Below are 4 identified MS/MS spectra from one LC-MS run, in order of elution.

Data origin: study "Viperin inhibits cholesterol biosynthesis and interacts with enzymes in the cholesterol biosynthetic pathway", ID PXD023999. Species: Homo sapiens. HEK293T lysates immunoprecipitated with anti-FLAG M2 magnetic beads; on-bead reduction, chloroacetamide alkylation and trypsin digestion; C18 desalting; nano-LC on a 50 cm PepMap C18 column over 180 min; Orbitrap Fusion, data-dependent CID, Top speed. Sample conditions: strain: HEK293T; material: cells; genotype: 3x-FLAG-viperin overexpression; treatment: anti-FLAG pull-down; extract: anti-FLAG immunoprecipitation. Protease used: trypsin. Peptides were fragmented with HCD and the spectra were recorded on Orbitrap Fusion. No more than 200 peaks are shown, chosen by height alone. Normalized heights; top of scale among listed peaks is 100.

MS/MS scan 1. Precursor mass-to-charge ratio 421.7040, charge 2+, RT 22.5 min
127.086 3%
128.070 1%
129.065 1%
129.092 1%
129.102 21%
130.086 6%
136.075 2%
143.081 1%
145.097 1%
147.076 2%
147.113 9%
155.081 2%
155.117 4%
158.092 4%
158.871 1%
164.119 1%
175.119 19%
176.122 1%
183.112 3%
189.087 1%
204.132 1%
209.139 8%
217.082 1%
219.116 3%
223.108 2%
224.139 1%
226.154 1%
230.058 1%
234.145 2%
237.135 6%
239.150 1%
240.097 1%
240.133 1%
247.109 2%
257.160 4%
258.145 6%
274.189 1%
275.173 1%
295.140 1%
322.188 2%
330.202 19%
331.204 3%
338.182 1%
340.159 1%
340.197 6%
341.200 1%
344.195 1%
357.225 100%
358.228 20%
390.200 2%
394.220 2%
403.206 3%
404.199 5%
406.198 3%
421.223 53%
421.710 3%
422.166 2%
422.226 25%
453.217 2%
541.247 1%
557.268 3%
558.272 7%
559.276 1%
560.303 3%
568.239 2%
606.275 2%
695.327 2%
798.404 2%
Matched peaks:
| m/z | ion |
|---|---|
| 129.102 | y1-H2O |
| 130.086 | y1-NH3 |
| 147.113 | y1 |
| 209.139 | a2 |
| 237.135 | b2 |
| 257.160 | y2-H2O |
| 258.145 | y2-NH3 |
| 275.173 | y2 |
| 338.182 | b3 |
| 390.200 | y3 |
| 568.239 | b5 |
| 606.275 | y5 |
Hits:
1) HVTDDQK, high, 90%
Precursor mass error: +0.5 ppm | Share of listed intensity explained: 17% | Protein: Adenylyl cyclase-associated protein 2 (CAP2, P40123) | Location: 279-285

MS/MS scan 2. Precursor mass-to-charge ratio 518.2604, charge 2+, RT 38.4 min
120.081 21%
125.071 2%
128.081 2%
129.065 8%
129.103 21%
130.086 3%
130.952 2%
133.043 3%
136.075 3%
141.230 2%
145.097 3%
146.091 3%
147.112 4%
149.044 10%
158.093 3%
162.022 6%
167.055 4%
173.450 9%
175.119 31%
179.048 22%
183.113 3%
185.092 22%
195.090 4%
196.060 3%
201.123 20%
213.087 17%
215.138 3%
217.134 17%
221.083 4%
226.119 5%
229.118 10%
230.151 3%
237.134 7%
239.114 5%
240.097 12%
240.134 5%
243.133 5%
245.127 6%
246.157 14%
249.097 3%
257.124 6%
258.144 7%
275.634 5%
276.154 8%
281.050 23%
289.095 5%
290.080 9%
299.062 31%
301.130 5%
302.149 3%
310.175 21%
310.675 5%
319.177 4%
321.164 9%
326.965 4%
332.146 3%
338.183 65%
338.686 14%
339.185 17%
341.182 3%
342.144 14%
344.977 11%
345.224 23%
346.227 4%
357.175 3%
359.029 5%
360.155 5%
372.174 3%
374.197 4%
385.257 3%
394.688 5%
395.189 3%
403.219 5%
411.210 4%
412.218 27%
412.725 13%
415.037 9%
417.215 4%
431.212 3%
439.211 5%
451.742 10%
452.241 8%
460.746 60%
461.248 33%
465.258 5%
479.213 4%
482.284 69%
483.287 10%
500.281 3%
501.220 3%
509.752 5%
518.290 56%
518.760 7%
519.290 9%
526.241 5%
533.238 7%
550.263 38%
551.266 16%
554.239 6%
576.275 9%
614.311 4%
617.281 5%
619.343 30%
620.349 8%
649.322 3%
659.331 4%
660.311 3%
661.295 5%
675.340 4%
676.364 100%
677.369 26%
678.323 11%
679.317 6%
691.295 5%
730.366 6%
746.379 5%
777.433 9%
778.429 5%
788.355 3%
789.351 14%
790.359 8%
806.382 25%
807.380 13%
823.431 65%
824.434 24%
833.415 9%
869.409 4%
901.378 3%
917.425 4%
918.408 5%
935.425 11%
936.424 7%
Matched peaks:
| m/z | ion |
|---|---|
| 120.081 | imm. F |
| 158.093 | y1-NH3 |
| 175.119 | y1 |
| 185.092 | a2 |
| 195.090 | internal-GH |
| 213.087 | b2 |
| 217.134 | internal-PF-CO |
| 237.134 | internal-HV |
| 245.127 | internal-PF |
| 246.157 | y2 |
| 302.149 | internal-PFG |
| 310.175 | y5²⁺ |
| 310.675 | y5²⁺ iso1 |
| 332.146 | internal-GHH |
| 342.144 | b3-H2O |
| 345.224 | y3 |
| 346.227 | y3 iso1 |
| 360.155 | b3 |
| 412.218 | y7²⁺ |
| 431.212 | internal-GHHV |
| 439.211 | internal-PFGH |
| 460.746 | y8²⁺ |
| 461.248 | y8²⁺ iso1 |
| 465.258 | y4-NH3 |
| 479.213 | internal-FGHH |
| 482.284 | y4 |
| 483.287 | y4 iso1 |
| 526.241 | a5 |
| 554.239 | b5 |
| 619.343 | y5 |
| 620.349 | y5 iso1 |
| 675.340 | internal-PFGHHV |
| 676.364 | y6 |
| 677.369 | y6 iso1 |
| 691.295 | b6 |
| 823.431 | y7 |
| 824.434 | y7 iso1 |
Hits:
1) DPFGHHVAR, very high, 99%
Precursor mass error: +1.6 ppm | Share of listed intensity explained: 46% | Protein: Nucleolar protein 9 (NOP9, Q86U38) | Location: 594-602
Looks chimeric with: VEQQPDYR (2+, m/z 517.75): b2 229.118, y2 338.183, b3 357.175, y4 550.263, y5 678.323, y6 806.382, y7 935.425

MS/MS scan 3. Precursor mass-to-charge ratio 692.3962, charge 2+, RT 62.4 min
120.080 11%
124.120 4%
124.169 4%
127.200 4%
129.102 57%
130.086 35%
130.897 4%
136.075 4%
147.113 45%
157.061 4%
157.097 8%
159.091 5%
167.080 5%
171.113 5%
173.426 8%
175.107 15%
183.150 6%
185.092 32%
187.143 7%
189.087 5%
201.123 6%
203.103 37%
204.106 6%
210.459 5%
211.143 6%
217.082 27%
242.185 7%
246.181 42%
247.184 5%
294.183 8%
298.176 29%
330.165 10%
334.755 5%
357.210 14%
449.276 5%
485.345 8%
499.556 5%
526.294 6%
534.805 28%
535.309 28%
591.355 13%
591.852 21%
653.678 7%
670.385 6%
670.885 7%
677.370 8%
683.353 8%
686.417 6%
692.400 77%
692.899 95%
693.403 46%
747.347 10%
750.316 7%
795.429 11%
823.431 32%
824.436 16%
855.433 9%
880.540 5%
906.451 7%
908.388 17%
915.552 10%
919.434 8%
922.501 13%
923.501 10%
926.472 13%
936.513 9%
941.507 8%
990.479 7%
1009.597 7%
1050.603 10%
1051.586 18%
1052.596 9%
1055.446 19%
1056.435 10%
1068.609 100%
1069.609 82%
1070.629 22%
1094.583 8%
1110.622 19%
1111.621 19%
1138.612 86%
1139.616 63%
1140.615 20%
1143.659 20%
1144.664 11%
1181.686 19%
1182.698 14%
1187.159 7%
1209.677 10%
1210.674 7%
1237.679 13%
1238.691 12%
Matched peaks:
| m/z | ion |
|---|---|
| 129.102 | y1-H2O |
| 130.086 | y1-NH3 |
| 147.113 | y1 |
| 175.107 | a2 |
| 183.150 | internal-LP-CO |
| 185.092 | b2-H2O |
| 203.103 | b2 |
| 204.106 | b2 iso1 |
| 211.143 | internal-LP |
| 246.181 | y2 |
| 247.184 | y2 iso1 |
| 298.176 | b3-H2O |
| 330.165 | internal-TEV |
| 357.210 | y3-H2O |
| 526.294 | y9-NH3²⁺ |
| 534.805 | y9²⁺ |
| 535.309 | y9²⁺ iso1 |
| 591.355 | y10²⁺ |
| 686.417 | y6 |
| 692.400 | precursor²⁺ |
| 692.899 | precursor²⁺ iso1 |
| 693.403 | precursor²⁺ iso2 |
| 795.429 | b7 |
| 1050.603 | y9-H2O |
| 1051.586 | y9-NH3 |
| 1052.596 | y9-NH3 iso1 |
| 1068.609 | y9 |
| 1069.609 | y9 iso1 |
| 1110.622 | a10 |
| 1111.621 | a10 iso1 |
| 1138.612 | b10 |
| 1139.616 | b10 iso1 |
| 1140.615 | b10 iso2 |
| 1181.686 | y10 |
| 1182.698 | y10 iso1 |
| 1237.679 | b11 |
| 1238.691 | b11 iso1 |
Hits:
1) TTLPERPLTEVK, very high, 99%
Precursor mass error: +0.7 ppm | Share of listed intensity explained: 69% | Protein: Serine/threonine-protein phosphatase 1 regulatory subunit 10 (PPP1R10, Q96QC0) | Location: 168-179

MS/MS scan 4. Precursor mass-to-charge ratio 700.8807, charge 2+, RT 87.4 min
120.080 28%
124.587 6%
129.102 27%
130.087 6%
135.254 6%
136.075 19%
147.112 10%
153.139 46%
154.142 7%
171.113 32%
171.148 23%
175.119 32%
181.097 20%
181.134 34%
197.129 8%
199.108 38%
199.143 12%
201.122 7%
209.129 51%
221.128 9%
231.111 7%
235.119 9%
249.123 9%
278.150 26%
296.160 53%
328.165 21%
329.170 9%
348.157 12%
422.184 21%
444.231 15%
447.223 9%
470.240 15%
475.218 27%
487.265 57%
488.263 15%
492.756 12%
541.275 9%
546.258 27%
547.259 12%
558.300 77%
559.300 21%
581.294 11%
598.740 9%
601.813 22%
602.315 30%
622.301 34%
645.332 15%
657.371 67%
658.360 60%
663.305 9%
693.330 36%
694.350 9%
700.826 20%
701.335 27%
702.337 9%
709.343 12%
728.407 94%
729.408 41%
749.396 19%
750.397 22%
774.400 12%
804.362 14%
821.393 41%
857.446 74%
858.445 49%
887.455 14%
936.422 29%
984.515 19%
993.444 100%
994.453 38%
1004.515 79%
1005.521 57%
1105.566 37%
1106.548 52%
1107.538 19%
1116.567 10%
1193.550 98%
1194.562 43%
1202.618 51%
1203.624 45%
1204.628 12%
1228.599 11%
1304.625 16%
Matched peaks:
| m/z | ion |
|---|---|
| 120.080 | imm. F |
| 171.148 | a2 |
| 175.119 | y1 |
| 181.134 | b2-H2O |
| 199.143 | b2 |
| 348.157 | internal-FEA |
| 447.223 | internal-FEAV |
| 470.240 | y4-NH3 |
| 475.218 | internal-PTFE |
| 487.265 | y4 |
| 488.263 | y4 iso1 |
| 541.275 | y5-NH3 |
| 546.258 | internal-PTFEA |
| 547.259 | internal-PTFEA iso1 |
| 558.300 | y5 |
| 559.300 | y5 iso1 |
| 601.813 | y11²⁺ |
| 602.315 | y11²⁺ iso1 |
| 657.371 | y6 |
| 728.407 | y7 |
| 729.408 | y7 iso1 |
| 857.446 | y8 |
| 858.445 | y8 iso1 |
| 1004.515 | y9 |
| 1005.521 | y9 iso1 |
| 1105.566 | y10 |
| 1202.618 | y11 |
| 1203.624 | y11 iso1 |
| 1204.628 | y11 iso2 |
Hits:
1) VVPTFEAVAPQSR, very high, 99%
Precursor mass error: +0.6 ppm | Share of listed intensity explained: 45% | Protein: HAUS augmin-like complex subunit 5 (HAUS5, O94927) | Location: 429-441